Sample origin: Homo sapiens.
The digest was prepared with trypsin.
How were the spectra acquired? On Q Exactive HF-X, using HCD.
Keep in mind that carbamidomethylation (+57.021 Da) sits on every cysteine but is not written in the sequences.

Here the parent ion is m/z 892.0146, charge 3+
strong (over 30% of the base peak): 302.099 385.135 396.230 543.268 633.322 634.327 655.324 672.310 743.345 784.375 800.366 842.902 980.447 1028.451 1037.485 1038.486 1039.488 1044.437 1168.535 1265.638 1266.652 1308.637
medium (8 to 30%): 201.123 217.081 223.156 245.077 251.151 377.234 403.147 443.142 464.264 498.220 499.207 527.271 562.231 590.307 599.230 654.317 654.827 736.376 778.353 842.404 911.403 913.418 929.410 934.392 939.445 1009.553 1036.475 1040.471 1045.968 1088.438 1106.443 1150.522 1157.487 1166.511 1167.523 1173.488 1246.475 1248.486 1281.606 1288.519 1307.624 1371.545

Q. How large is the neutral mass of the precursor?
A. Take the m/z, subtract 1.00728, multiply what remains by 3, and you get 2673.022 Da.

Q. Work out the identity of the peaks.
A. 396.230: y3; 543.268: y4; 672.310: y5; 743.345: y6; 800.366: y7; 929.410: y8; 1044.437: y9; 1173.488: y10; 1288.519: y11; 201.123: b2; 562.231: b5; 934.392: b9; 1106.443: b11; 911.403: y8-18; 1371.545: y12-98; 1088.438: b11-18; 302.099: internal EGD

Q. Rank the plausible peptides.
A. LSSNCSGVEGDVT[Phospho]DEDEGAEM[Oxidation]SQR[Label:13C(6)] [confident, 98%]

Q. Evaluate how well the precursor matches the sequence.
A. A theoretical m/z of 892.0123 puts the error at +2.6 ppm.